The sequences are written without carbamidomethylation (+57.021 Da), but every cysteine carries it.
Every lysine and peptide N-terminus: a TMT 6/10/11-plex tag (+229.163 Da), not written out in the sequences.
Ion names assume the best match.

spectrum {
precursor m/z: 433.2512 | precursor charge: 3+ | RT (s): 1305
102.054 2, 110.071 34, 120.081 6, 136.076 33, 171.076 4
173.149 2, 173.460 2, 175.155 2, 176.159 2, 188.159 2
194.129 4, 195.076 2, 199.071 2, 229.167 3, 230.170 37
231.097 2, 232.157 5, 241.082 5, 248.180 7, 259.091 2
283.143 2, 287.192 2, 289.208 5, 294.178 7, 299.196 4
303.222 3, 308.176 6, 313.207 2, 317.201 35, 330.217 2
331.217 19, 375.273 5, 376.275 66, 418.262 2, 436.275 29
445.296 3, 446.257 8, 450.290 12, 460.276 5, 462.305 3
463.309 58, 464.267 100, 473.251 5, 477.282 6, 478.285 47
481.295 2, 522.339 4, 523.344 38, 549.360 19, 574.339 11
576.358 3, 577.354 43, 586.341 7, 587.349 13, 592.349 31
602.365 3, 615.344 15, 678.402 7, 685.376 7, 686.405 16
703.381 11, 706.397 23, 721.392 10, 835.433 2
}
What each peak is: y1 at 376.275, y2 at 463.309, y2++ at 232.157, y3 at 592.349, y4 at 721.392, b1 at 317.201, b2 at 464.267, b3 at 577.354, b4 at 706.397, b5 at 835.433, y2-H2O at 445.296, y3-H2O at 574.339, y4-H2O at 703.381, b2-H2O at 446.257, a1 at 289.208, a2 at 436.275, a3 at 549.360, a4 at 678.402, int EE-CO at 231.097, int EE-H2O at 241.082, int EE at 259.091, immonium E at 102.054, immonium F at 120.081, whole tag at 230.170
Matches: {"SFIEESK": "secure"}
Mods: only the fixed ones | Molecular formula: C53[13C]8H98N10[15N]2O18 | Calculated mass: 1296.7331 Da | Precursor mass error: -1.0 ppm | Matched intensity: 61% | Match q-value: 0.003

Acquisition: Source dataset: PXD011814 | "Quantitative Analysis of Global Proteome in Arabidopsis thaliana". The sample comes from Arabidopsis thaliana. The proteins were cleaved with trypsin. The peptide ions were fragmented by HCD; the mass spectrometer was Q Exactive.